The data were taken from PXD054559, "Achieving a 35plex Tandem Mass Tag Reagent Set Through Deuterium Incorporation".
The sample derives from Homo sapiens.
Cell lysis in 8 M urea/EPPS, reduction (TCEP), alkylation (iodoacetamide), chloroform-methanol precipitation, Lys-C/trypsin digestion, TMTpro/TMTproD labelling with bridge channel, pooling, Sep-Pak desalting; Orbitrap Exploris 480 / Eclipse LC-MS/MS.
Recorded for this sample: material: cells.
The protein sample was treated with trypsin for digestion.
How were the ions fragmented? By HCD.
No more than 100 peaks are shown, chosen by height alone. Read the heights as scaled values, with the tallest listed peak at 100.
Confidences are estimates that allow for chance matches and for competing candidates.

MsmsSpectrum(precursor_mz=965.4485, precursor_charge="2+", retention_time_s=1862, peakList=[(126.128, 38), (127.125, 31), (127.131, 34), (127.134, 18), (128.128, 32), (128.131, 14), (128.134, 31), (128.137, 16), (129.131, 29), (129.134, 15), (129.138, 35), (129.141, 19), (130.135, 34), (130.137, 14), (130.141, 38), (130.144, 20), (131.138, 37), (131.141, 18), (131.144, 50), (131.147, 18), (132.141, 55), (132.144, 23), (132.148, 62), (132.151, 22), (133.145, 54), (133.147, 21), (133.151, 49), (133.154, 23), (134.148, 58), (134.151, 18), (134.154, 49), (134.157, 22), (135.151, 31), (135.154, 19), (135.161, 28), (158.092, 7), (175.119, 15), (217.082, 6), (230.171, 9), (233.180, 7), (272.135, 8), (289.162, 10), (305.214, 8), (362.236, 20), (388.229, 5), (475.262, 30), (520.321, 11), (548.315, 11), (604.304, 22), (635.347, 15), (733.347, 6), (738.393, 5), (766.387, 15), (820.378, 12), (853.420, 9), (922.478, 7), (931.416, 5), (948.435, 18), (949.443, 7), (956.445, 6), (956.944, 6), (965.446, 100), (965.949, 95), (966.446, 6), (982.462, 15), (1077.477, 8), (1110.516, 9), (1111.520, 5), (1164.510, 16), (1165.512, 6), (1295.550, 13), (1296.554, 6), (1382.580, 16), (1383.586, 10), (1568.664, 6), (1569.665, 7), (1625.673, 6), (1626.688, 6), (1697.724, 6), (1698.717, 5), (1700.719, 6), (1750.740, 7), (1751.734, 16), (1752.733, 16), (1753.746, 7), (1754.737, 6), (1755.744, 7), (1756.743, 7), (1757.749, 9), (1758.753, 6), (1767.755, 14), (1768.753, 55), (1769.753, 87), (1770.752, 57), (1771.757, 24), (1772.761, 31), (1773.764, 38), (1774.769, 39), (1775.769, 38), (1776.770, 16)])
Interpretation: (tmtpro)-GWSMSEQSEESVGGR, 0.99
PTMs: a TMTpro tag on the N-terminus
Formula: C73[13C]7H125N21[15N]2O30S
Calculated mass: 1928.8859 Da
Precursor error: -1.8 ppm
Explained intensity: 76%
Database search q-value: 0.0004
Source protein: LIM domain and actin-binding protein 1 (LIMA1, Q9UHB6)
Organism: Homo sapiens
Observed mass: 1928.882 Da
Residues whose order the peaks leave open: none
Assigned peaks:
175.119 y1
289.162 y3
388.229 y4
475.262 y5
604.304 y6
733.347 y7
820.378 y8
948.435 y9
1077.477 y10
1164.510 y11
1295.550 y12
1382.580 y13
1568.664 y14
362.236 b1
548.315 b2
635.347 b3
766.387 b4
853.420 b5
982.462 b6
1110.516 b7
158.092 y1-NH3
272.135 y3-NH3
931.416 y9-NH3
520.321 a2
738.393 a4
956.445 parent-H2O 2+
965.446 parent 2+
217.082 int SE
305.214 cleaved tag
126.128 reporter
127.125 reporter
127.131 reporter
127.134 reporter
128.128 reporter
128.131 reporter
128.134 reporter
128.137 reporter
129.131 reporter
129.134 reporter
129.138 reporter
129.141 reporter
130.135 reporter
130.137 reporter
130.141 reporter
130.144 reporter
131.138 reporter
131.141 reporter
131.144 reporter
131.147 reporter
132.141 reporter
132.144 reporter
132.148 reporter
132.151 reporter
133.145 reporter
133.147 reporter
133.151 reporter
133.154 reporter
134.148 reporter
134.151 reporter
134.154 reporter
134.157 reporter
135.151 reporter
135.154 reporter
135.161 reporter
949.443 y9 isotope
956.944 parent-H2O 2+ isotope
965.949 parent 2+ isotope
966.446 parent 2+ 2nd isotope
1111.520 b7 isotope
1165.512 y11 isotope
1296.554 y12 isotope
1383.586 y13 isotope
1569.665 y14 isotope